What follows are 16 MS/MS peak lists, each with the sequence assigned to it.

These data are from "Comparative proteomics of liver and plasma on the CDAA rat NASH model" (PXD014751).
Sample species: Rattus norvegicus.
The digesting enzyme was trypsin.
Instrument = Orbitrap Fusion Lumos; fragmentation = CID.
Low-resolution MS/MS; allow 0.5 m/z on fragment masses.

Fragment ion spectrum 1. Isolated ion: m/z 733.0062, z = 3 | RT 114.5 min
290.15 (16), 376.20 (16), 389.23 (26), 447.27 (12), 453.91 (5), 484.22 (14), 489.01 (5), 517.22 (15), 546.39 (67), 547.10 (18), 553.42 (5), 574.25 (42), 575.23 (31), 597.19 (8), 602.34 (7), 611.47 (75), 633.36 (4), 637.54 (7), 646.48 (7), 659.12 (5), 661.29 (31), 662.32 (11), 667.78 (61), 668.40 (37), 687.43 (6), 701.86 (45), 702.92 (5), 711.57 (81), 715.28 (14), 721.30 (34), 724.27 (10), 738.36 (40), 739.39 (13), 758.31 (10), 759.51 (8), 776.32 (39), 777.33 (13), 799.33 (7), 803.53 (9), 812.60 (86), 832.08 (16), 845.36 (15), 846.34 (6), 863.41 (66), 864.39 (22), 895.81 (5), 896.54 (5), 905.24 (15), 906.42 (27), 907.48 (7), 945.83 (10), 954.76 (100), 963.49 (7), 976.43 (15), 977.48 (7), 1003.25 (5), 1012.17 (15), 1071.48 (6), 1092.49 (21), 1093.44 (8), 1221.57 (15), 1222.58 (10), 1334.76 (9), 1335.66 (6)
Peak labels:
y2 +DR 290.15
y3 +V 389.23
y4 +Q 517.22
y5 +G 574.25
y6 +S 661.29
y7 +D 776.32
y8 +S 863.41
y9 +L 976.43
y9++ 489.01
y10++ +E 553.42
y12++ +GE 646.48
b4 738.36
b6 +PA 906.42
b7 +G 963.49
b8 +E 1092.49
b9 +E 1221.57
b9++ 611.47
b10 +L 1334.76
b10++ 667.78
b11++ +S 711.57
b13++ +DS 812.60
b15++ +GQ 905.24
b16++ +V 954.76
b17++ +D 1012.17
y7-H2O 758.31
y8-H2O 845.36
b9-H2O++ 602.34
b14-H2O++ 832.08
b15-H2O++ 895.81
b13-H2O++ or y15-NH3++ 803.53
y6 isotope 662.32
b4 isotope 739.39
y7 isotope 777.33
y8 isotope 864.39
b6 isotope 907.48
y9 isotope 977.48
b8 isotope 1093.44
b9 isotope 1222.58
b10 isotope 1335.66
Candidate: [+229.1629]-ETDYPAGEELSDSGQVDR (secure)
Modifications: a TMT 6/10/11-plex tag on the N-terminus
Calculated mass: 2196.0021 Da

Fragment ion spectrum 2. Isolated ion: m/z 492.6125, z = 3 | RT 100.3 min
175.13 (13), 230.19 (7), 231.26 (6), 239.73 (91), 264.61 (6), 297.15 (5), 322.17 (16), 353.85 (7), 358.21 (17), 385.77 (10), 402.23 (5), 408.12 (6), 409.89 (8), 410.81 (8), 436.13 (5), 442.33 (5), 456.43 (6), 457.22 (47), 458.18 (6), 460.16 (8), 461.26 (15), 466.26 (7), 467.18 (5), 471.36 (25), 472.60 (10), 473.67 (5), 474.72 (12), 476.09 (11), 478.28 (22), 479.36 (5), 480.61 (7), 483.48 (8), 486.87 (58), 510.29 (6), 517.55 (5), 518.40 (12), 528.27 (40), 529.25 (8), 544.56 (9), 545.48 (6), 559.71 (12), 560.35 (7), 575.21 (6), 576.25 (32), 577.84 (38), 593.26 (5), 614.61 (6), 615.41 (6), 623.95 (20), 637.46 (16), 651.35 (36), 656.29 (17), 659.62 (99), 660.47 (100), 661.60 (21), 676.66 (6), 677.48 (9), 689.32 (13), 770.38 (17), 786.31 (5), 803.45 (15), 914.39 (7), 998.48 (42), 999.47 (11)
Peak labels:
y1 +R 175.13
y2 +F 322.17
y3 +R 478.28
y3++ 239.73
y4 +D 593.26
y4++ 297.15
y5++ +L 353.85
y6++ +N 410.81
y7++ +Q 474.72
y9++ +VA 559.71
b1 +[+229.1629]-Q 358.21
b2 +V 457.22
b3 +A 528.27
b4 +Q 656.29
b5 +N 770.38
b5++ 385.77
b6++ +L 442.33
b7 +D 998.48
b8++ +R 577.84
b9++ +F 651.35
y3-H2O 460.16
y3-NH3 461.26
y4-H2O 575.21
y4-NH3 576.25
y5-NH3 689.32
prec-H2O+++ 486.87
b2 isotope 458.18
y3 isotope 479.36
b3 isotope 529.25
b7 isotope 999.47
Candidate: [+229.1629]-QVAQNLDRFR (secure)
Modifications: a TMT 6/10/11-plex tag on the N-terminus
Calculated mass: 1474.8207 Da

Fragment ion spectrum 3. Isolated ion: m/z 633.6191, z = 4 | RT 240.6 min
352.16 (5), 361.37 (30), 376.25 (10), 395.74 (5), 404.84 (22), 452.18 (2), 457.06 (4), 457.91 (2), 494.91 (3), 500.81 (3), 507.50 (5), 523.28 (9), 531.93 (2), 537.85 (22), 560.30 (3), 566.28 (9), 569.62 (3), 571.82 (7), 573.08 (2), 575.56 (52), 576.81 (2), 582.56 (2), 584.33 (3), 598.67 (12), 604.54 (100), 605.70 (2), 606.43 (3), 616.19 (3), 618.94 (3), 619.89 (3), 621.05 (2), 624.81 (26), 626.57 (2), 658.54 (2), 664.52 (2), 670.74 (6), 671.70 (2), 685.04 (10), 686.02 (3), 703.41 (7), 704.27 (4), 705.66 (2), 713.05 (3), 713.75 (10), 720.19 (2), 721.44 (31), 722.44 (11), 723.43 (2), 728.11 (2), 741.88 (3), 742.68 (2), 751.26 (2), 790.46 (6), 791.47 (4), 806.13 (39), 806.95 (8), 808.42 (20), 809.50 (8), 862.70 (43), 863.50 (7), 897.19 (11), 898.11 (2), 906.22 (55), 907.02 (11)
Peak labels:
y1 +K[+229.1629] 376.25
y2 +F 523.28
y4 +PT 721.44
y4++ 361.37
y5 +S 808.42
y5++ 404.84
b10++ 685.04
b11++ +N 741.88
b12++ +Q 806.13
b13++ +I 862.70
b14++ +S 906.22
y4-H2O 703.41
y5-H2O 790.46
b14-H2O++ 897.19
y4-H2O isotope 704.27
y4 isotope 722.44
Candidate: [+229.1629]-FLSHSLVELLNQISPTFK[+229.1629] (secure)
Modifications: a TMT 6/10/11-plex tag on the N-terminus and a TMT 6/10/11-plex tag on K18
Calculated mass: 2530.4565 Da

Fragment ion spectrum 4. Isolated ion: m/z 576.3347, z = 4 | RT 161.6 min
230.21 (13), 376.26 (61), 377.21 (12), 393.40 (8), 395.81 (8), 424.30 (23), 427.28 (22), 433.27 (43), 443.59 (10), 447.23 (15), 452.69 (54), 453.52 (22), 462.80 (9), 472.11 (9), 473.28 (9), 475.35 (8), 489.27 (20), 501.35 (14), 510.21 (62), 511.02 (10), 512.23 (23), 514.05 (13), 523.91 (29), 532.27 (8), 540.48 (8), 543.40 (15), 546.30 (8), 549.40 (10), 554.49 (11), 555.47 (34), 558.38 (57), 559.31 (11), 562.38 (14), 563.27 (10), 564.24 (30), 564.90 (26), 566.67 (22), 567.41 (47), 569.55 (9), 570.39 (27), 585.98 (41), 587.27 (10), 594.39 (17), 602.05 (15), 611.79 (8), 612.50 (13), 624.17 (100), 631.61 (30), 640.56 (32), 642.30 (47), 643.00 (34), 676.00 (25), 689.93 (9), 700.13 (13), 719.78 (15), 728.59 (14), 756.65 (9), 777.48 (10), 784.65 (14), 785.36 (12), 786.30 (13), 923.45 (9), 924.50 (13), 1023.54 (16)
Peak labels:
y1 +K[+229.1629] 376.26
y2 +G 433.27
y3++ +K[+229.1629] 395.81
y4++ +G 424.30
y8++ 640.56
y9++ +V 689.93
b6 924.50
b7 +V 1023.54
b7++ 512.23
b8++ +F 585.98
b9++ +L 642.30
b10++ +D 700.13
b11++ +G 728.59
b5-H2O 777.48
y1 isotope 377.21
Candidate: [+229.1629]-LTYSTEVFLDGGK[+229.1629]GK[+229.1629] (secure)
Modifications: a TMT 6/10/11-plex tag on the N-terminus, a TMT 6/10/11-plex tag on K13 and a TMT 6/10/11-plex tag on K15
Calculated mass: 2301.3189 Da
Organism: Rattus norvegicus

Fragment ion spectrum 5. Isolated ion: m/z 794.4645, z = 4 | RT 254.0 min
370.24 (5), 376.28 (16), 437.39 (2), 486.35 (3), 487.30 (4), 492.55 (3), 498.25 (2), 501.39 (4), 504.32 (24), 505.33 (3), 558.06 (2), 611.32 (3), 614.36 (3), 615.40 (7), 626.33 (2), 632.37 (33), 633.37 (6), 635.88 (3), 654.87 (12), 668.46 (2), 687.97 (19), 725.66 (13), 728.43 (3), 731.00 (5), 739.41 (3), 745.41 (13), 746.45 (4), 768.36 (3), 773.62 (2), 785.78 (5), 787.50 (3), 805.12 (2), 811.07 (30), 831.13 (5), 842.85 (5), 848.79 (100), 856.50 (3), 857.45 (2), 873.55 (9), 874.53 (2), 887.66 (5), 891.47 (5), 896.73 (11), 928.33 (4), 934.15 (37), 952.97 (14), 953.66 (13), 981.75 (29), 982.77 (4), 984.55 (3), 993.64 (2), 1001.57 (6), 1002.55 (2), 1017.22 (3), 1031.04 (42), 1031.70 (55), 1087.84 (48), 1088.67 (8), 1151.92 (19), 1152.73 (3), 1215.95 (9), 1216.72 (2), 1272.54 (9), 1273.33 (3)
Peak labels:
y1 +K[+229.1629] 376.28
y2 +Q 504.32
y3 +Q 632.37
y4 +L 745.41
y5 +Q 873.55
y5++ 437.39
y6 +Q 1001.57
y6++ 501.39
y9++ +GVI 635.88
b4 668.46
b7 +PID 993.64
b11++ 731.00
b12++ +L 787.50
b14++ +SM 896.73
b15++ +L 952.97
b16++ +G 981.75
b17++ +V 1031.04
b18++ +I 1087.84
b19++ +Q 1151.92
b20++ +Q 1215.95
b21++ +L 1272.54
y2-H2O 486.35
y2-NH3 487.30
y3-H2O 614.36
y3-NH3 615.40
y5-NH3 856.50
y6-NH3 984.55
y2 isotope 505.33
y3 isotope 633.37
y4 isotope 746.45
y5-NH3 isotope 857.45
y5 isotope 874.53
y6 isotope 1002.55
Candidate: [+229.1629]-LLVIPIDGSHWLSMLGVIQQLQQK[+229.1629] (secure)
Modifications: a TMT 6/10/11-plex tag on the N-terminus and a TMT 6/10/11-plex tag on K24
Calculated mass: 3173.8404 Da
Organism: Rattus norvegicus

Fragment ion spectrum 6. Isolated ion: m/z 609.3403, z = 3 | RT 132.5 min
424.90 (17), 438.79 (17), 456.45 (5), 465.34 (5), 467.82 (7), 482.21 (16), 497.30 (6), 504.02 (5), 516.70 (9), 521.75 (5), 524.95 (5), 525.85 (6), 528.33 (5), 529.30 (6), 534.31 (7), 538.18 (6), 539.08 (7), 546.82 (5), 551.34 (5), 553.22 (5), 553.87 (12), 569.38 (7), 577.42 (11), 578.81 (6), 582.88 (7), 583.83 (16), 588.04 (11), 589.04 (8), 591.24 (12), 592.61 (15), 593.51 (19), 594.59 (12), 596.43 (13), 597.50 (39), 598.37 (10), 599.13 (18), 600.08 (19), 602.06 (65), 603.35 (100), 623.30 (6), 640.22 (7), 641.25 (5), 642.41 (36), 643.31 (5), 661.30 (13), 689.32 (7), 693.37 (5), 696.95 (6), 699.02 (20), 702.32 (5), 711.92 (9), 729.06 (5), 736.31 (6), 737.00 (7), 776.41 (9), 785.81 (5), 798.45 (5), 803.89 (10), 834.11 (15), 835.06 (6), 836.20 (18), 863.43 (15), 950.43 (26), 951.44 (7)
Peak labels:
y5 602.06
y6 +S 689.32
y7 +S 776.41
y8 +S 863.43
y9 +S 950.43
b2 +[+229.1629]-IW 529.30
b3 +I 642.41
b5++ +PH 438.79
b6++ +S 482.21
b7++ +S 525.85
b8++ +S 569.38
prec-H2O+++ 603.35
b3 isotope 643.31
y9 isotope 951.44
Candidate: [+229.1629]-IWIPHSSSSSVLQR (secure)
Modifications: a TMT 6/10/11-plex tag on the N-terminus
Calculated mass: 1825.0049 Da
Organism: Rattus norvegicus

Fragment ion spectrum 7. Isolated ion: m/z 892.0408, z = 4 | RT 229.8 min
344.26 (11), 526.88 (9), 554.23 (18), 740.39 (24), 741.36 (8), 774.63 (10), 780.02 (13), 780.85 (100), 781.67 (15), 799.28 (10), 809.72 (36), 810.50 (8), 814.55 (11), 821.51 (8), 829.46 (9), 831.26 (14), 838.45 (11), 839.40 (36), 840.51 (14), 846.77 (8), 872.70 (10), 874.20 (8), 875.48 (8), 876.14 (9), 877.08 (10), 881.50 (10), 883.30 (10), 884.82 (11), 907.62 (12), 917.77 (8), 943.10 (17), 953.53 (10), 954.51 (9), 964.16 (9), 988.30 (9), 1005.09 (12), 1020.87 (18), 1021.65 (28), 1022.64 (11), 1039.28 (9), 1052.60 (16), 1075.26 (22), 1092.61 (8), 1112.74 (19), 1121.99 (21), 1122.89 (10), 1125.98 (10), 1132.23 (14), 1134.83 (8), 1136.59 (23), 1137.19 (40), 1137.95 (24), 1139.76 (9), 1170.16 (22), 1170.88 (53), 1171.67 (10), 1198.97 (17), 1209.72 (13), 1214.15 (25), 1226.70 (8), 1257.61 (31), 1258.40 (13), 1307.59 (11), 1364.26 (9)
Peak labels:
y14++ 1121.99
y15++ +P 1170.16
y15+++ 780.85
y16++ +S 1214.15
y16+++ 809.72
y17++ +S 1257.61
y19++ +NV 1364.26
b1 +[+229.1629]-N 344.26
b3 +PL 554.23
b4 +W 740.39
b5 +V 839.40
b6 +N 953.53
b7 +V 1052.60
b8 +S 1139.76
b9 +S 1226.70
b5-H2O 821.51
b4 isotope 741.36
b5 isotope 840.51
Candidate: [+229.1629]-NPLWVNVSSPPLLK[+229.1629]DELLTSLGK[+229.1629]K[+229.1629] (probable)
Modifications: a TMT 6/10/11-plex tag on the N-terminus, a TMT 6/10/11-plex tag on K14, a TMT 6/10/11-plex tag on K23 and a TMT 6/10/11-plex tag on K24
Calculated mass: 3564.1466 Da
Organism: Rattus norvegicus

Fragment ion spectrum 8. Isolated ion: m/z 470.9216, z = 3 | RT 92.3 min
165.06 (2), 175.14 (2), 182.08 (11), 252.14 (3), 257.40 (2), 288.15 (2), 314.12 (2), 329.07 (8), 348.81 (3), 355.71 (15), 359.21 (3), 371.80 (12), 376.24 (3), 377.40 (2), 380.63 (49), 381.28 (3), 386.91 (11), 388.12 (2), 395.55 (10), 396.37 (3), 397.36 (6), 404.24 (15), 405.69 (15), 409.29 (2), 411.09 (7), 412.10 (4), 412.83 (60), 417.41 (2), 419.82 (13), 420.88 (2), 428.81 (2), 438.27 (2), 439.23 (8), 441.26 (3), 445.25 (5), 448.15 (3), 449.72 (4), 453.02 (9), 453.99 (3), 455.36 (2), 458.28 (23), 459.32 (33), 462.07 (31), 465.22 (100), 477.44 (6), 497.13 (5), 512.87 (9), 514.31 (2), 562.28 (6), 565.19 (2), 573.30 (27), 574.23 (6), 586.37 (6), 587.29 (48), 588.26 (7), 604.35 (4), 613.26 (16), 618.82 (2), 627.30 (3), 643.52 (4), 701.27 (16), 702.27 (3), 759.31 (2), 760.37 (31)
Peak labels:
y1 +R 175.14
y2 +L 288.15
y4 +AV 458.28
y5 +D 573.30
y6++ +H 355.71
y7++ +N 412.83
b1 +[+229.1629]-E 359.21
b3 +ID 587.29
b4 +N 701.27
b5++ +H 419.82
b7++ +DA 512.87
b8++ +V 562.28
b9++ +L 618.82
y4-NH3 441.26
prec-H2O+++ 465.22
y5 isotope 574.23
b3 isotope 588.26
b4 isotope 702.27
Candidate: [+229.1629]-EIDNHDAVLR (secure)
Modifications: a TMT 6/10/11-plex tag on the N-terminus
Calculated mass: 1409.7466 Da
Organism: Rattus norvegicus

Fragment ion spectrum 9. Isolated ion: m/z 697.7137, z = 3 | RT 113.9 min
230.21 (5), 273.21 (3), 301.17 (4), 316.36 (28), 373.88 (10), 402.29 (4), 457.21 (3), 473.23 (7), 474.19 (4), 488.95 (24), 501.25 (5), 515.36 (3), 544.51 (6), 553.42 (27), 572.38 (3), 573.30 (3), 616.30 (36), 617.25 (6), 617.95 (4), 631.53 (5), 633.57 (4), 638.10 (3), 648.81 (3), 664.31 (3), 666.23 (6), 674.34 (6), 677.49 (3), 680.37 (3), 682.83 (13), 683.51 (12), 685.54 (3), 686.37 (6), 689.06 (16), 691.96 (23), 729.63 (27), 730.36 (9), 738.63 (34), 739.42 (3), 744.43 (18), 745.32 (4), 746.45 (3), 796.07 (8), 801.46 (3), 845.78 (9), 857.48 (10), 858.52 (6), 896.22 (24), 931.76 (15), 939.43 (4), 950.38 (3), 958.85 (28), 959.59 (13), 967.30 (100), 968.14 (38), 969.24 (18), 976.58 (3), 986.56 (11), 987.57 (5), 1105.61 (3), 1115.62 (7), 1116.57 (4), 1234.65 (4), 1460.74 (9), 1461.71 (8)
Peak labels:
y3 +VK[+229.1629]R 631.53
y3++ 316.36
y4++ +D 373.88
y6 +TE 976.58
y6++ 488.95
y7 +E 1105.61
y7++ 553.42
y8 +E 1234.65
y8++ 617.95
y9++ +I 674.34
y10++ +Q 738.63
y11++ +D 796.07
y12++ +V 845.78
y13++ +T 896.22
b1 +[+229.1629]-A 301.17
b2 +T 402.29
b3 +V 501.25
b4 +D 616.30
b5 +Q 744.43
b6 +I 857.48
b7 +E 986.56
b8 +E 1115.62
b11 +TED 1460.74
b13++ +VK[+229.1629] 958.85
y2-NH3 515.36
y10-H2O++ 729.63
b10-H2O++ 664.31
a1 273.21
prec-H2O+++ 691.96
b4 isotope 617.25
b5 isotope 745.32
b7 isotope 987.57
b8 isotope 1116.57
b11 isotope 1461.71
Candidate: [+229.1629]-ATVDQIEETEDVK[+229.1629]R (secure)
Modifications: a TMT 6/10/11-plex tag on the N-terminus and a TMT 6/10/11-plex tag on K13
Calculated mass: 2090.1261 Da
Organism: Rattus norvegicus

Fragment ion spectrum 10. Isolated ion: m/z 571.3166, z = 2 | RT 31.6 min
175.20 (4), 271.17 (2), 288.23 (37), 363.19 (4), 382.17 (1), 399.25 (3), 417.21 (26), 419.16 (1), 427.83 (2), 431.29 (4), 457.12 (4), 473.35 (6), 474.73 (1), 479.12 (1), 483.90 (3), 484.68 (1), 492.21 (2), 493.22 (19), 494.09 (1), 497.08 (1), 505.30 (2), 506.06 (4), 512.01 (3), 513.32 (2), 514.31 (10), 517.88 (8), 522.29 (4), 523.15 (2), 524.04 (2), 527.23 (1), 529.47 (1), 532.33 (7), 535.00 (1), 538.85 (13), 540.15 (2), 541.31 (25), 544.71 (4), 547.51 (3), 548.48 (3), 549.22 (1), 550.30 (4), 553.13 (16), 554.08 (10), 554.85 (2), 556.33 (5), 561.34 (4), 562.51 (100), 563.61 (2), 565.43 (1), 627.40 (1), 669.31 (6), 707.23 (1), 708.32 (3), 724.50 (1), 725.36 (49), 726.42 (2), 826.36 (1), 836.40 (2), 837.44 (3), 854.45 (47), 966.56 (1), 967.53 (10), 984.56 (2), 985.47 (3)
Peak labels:
y1 +R 175.20
y2 +I 288.23
y3 +E 417.21
y4 +D 532.33
y5 +H 669.31
b2 +[+229.1629]-SR 473.35
b4 +HD 725.36
b5 +E 854.45
b6 +I 967.53
y3-H2O 399.25
y4-H2O 514.31
b4-NH3 708.32
b5-H2O 836.40
b5-NH3 837.44
prec-H2O++ 562.51
b4 isotope 726.42
Candidate: [+229.1629]-SRHDEIR (secure)
Modifications: a TMT 6/10/11-plex tag on the N-terminus
Calculated mass: 1140.6203 Da
Organism: Rattus norvegicus

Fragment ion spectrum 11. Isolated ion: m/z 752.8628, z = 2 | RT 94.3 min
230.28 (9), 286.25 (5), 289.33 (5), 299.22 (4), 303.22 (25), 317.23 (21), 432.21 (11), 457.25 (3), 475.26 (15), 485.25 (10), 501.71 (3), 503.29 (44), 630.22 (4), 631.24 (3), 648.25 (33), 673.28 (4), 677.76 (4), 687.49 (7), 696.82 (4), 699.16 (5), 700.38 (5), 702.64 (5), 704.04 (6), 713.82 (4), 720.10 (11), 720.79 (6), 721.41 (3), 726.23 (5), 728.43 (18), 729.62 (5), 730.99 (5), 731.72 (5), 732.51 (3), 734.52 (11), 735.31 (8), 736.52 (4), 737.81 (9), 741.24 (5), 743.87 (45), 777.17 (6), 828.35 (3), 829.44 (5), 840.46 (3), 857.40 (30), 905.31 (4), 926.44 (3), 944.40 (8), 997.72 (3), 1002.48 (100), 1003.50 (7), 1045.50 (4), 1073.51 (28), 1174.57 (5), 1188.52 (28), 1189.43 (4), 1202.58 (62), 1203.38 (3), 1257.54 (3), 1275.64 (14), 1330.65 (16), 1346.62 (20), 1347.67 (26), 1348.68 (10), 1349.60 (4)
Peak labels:
y2 +QR 303.22
y3 +E 432.21
y5 +SE 648.25
y7 +QE 905.31
y8 +P 1002.48
y8++ 501.71
y9 +W 1188.52
b1 +[+229.1629]-S 317.23
b2 +W 503.29
b4 +PQ 728.43
b5 +E 857.40
b6 +S 944.40
b7 +E 1073.51
b8 +E 1202.58
b9 +Q 1330.65
y2-NH3 286.25
y5-H2O 630.22
b2-H2O 485.25
b5-NH3 840.46
b6-H2O 926.44
a1 289.33
a2 475.26
a5 829.44
a7 1045.50
a8 1174.57
prec-H2O++ 743.87
b4 isotope 729.62
y8 isotope 1003.50
y9 isotope 1189.43
Candidate: [+229.1629]-SWPQESEEQR (secure)
Modifications: a TMT 6/10/11-plex tag on the N-terminus
Calculated mass: 1503.7157 Da
Organism: Rattus norvegicus

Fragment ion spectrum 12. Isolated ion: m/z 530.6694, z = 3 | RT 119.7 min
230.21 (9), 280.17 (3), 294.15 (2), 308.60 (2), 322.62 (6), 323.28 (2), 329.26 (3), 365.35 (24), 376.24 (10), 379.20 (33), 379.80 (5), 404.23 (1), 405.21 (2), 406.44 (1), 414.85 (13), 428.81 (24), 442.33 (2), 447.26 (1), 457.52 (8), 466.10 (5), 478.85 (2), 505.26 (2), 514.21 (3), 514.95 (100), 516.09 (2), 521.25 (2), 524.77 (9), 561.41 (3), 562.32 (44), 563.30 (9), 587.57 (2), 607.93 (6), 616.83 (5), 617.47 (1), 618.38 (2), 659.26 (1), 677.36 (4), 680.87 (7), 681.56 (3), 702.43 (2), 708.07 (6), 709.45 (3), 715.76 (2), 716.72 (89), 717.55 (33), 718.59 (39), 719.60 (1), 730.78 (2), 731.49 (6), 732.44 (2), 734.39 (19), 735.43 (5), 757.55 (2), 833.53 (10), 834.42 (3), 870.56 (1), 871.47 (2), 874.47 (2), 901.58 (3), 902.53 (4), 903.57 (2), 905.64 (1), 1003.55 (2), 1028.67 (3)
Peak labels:
y1 +K[+229.1629] 376.24
y2 +W 562.32
y3 +D 677.36
y4 +G 734.39
y5 +V 833.53
b2++ +[+229.1629]-K[+229.1629]G 322.62
b3++ +I 379.20
b4++ +V 428.81
b5++ +G 457.52
b6 +D 1028.67
b6++ 514.95
b7++ +W 607.93
prec-H2O+++ 524.77
y2 isotope 563.30
y4 isotope 735.43
y5 isotope 834.42
Candidate: [+229.1629]-K[+229.1629]GIVGDWK[+229.1629] (secure)
Modifications: a TMT 6/10/11-plex tag on the N-terminus, a TMT 6/10/11-plex tag on K1 and a TMT 6/10/11-plex tag on K8
Calculated mass: 1588.9909 Da

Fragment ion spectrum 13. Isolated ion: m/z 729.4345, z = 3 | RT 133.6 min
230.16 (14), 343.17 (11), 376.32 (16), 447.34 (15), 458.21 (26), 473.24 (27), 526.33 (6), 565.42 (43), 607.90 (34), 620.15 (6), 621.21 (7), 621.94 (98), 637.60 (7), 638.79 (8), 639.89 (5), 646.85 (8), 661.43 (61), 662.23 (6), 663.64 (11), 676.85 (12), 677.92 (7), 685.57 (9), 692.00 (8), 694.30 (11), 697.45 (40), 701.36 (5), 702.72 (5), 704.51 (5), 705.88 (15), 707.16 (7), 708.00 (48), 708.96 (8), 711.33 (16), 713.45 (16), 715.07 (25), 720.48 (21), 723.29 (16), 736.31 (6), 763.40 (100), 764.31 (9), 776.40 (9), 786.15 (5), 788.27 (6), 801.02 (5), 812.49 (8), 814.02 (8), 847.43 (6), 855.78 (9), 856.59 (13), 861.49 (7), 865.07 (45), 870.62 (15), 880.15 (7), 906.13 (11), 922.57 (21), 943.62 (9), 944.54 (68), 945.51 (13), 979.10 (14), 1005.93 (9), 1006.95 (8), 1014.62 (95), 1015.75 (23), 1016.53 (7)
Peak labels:
y1 +K[+229.1629] 376.32
y2 +A 447.34
y4 +TL 661.43
y5 +D 776.40
y6 +A 847.43
y7 +P 944.54
y7++ 473.24
y9++ +K[+229.1629]I 708.00
y11++ +EG 801.02
y12++ +Q 865.07
y13++ +D 922.57
b1 +[+229.1629]-I 343.17
b2 +D 458.21
b6++ 565.42
b7++ +I 621.94
b9++ +PA 705.88
b10++ +D 763.40
b11++ +T 814.02
b12++ +L 870.62
b13++ +A 906.13
b12-H2O++ 861.49
y4 isotope 662.23
y7 isotope 945.51
Candidate: [+229.1629]-IDQEGK[+229.1629]IPADTLAK[+229.1629] (secure)
Modifications: a TMT 6/10/11-plex tag on the N-terminus, a TMT 6/10/11-plex tag on K6 and a TMT 6/10/11-plex tag on K14
Calculated mass: 2185.2927 Da
Organism: Rattus norvegicus

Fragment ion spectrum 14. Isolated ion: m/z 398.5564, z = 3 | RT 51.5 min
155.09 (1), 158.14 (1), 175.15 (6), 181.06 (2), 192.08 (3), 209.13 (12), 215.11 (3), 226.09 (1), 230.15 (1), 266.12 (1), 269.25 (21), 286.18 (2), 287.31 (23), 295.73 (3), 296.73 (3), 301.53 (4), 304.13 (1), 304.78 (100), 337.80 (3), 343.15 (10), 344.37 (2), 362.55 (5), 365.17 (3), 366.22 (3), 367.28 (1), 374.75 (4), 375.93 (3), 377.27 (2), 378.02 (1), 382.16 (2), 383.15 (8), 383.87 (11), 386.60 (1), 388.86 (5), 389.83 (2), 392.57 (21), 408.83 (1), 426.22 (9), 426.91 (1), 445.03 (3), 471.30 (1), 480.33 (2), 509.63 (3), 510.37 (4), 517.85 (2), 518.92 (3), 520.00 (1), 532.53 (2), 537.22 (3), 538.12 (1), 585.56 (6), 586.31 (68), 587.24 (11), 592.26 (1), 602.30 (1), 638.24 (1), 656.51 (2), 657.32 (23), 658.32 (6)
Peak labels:
y1 +R 175.15
y3 +PA 343.15
y5 +HG 537.22
y5++ 269.25
y6++ +A 304.78
b4 586.31
b5 +A 657.32
b7++ +HG 426.22
b9++ +PA 510.37
prec-H2O+++ 392.57
y5 isotope 538.12
b4 isotope 587.24
b5 isotope 658.32
Candidate: [+229.1629]-AVADAHGPAR (probable)
Modifications: a TMT 6/10/11-plex tag on the N-terminus
Calculated mass: 1192.6516 Da
Organism: Rattus norvegicus

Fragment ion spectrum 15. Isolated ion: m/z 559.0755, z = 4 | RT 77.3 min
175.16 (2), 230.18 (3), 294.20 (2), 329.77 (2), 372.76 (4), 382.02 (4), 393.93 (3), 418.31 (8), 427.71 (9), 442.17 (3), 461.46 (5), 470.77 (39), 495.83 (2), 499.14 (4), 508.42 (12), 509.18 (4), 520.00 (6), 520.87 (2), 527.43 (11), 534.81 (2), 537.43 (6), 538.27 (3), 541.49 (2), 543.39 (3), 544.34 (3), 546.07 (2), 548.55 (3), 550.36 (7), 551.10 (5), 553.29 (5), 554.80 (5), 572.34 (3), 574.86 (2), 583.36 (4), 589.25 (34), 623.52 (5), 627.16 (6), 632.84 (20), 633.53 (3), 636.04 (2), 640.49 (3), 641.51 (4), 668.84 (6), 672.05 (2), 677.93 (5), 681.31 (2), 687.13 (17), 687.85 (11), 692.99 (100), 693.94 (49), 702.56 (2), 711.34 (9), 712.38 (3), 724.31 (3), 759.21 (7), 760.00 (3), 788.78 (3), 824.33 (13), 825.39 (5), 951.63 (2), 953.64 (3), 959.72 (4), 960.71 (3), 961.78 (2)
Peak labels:
y1 +R 175.16
y4 +NMY 583.36
y6 +GA 711.34
y7 +L 824.33
b6+++ 470.77
b7+++ +L 508.42
b8+++ +G 527.43
b10+++ +AN 589.25
b11+++ +M 632.84
b12+++ +Y 687.13
b2-H2O 640.49
y6 isotope 712.38
y7 isotope 825.39
Candidate: [+229.1629]-K[+229.1629]AQK[+229.1629]HELGANMYR (secure)
Modifications: a TMT 6/10/11-plex tag on the N-terminus, a TMT 6/10/11-plex tag on K1 and a TMT 6/10/11-plex tag on K4
Calculated mass: 2232.2770 Da

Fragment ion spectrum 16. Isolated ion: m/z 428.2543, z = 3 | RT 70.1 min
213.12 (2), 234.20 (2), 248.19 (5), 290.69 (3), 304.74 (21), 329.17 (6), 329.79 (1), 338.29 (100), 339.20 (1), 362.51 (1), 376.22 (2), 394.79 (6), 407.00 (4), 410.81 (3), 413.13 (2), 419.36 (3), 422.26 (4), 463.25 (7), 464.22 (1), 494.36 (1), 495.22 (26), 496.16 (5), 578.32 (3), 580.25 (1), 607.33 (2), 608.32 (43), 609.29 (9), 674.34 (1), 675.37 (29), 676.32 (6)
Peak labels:
y1 +K[+229.1629] 376.22
y3 +DS 578.32
y4 +P 675.37
y4++ 338.29
y5++ +I 394.79
b2 +[+229.1629]-QH 495.22
b2++ 248.19
b3 +I 608.32
b3++ 304.74
b5++ +PD 410.81
y4-H2O++ 329.17
b2 isotope 496.16
b3 isotope 609.29
y4 isotope 676.32
Candidate: [+229.1629]-QHIPDSK[+229.1629] (secure)
Modifications: a TMT 6/10/11-plex tag on the N-terminus and a TMT 6/10/11-plex tag on K7
Calculated mass: 1281.7447 Da
Organism: Rattus norvegicus